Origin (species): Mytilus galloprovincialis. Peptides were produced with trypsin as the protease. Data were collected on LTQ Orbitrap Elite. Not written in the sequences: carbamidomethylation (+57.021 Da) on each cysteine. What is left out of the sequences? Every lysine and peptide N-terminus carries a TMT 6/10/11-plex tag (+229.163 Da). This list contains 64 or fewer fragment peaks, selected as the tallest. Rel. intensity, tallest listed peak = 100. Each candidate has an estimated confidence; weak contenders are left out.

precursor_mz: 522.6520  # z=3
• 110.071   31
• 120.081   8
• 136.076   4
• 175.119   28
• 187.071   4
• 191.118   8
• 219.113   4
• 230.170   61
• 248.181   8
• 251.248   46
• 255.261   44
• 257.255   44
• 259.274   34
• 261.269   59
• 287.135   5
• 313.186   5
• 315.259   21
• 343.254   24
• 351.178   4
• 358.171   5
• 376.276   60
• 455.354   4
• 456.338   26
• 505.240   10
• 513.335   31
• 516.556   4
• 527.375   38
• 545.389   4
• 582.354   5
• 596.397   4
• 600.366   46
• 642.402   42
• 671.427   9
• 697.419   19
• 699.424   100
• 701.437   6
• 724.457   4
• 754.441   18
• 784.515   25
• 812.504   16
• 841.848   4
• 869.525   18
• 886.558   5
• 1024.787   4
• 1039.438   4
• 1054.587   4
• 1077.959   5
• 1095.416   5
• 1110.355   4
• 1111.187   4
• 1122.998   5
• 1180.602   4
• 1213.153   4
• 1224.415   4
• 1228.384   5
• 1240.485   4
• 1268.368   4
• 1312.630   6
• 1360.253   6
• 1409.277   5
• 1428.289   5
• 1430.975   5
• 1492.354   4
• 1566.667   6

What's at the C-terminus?
Lysine, i.e. K.

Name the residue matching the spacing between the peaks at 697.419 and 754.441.
The observed gap, 57.022, agrees with the residue mass of glycine (G), 57.021.

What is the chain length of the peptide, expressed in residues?
Peptide length = 11 residues.

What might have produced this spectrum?
  ILAN[+0.9840]GIGPSHK | confident, 99%

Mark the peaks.
y1+: 376.276
y2+: 513.335
y3+: 600.366
y4+: 697.419
y5+: 754.441
b1+: 343.254
b2+: 456.338
b3+: 527.375
b4+: 642.402
b5+: 699.424
b6+: 812.504
b7+: 869.525
y3-H2O+: 582.354
a1+: 315.259
a5+: 671.427
a6+: 784.515
internal-AN[+0.9840]: 187.071
H immonium: 110.071
cleaved tag: 230.170

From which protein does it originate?
Myosin VII (MGAL_10B076755, A0A8B6H951), residues 692 to 702.

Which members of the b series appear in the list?
b1, b2, b3, b4, b5, b6 and b7.

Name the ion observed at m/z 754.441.
What appears at m/z 754.441 is y5+, namely the last 5 residues (GPSHK), charge 1+.